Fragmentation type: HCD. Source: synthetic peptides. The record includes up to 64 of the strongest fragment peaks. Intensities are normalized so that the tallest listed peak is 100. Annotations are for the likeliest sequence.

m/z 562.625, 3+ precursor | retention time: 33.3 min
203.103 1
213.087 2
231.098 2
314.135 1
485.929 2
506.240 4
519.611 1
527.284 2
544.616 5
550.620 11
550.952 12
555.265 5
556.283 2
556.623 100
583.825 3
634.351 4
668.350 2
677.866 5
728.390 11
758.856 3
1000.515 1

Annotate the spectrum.
555.265: y4, 668.350: y5, 527.284: y8++, 583.825: y9++, 634.351: y10++, 677.866: y11++, 728.390: y12++, 485.929: y12+++, 519.611: y13+++, 231.098: b2, 213.087: b2-H2O, 314.135: b3-H2O, 1000.515: b9-H2O, 203.103: a2, 556.623: precursor-H2O+++

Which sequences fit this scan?
#1 ETTSTLKAWLNEHR (0.99)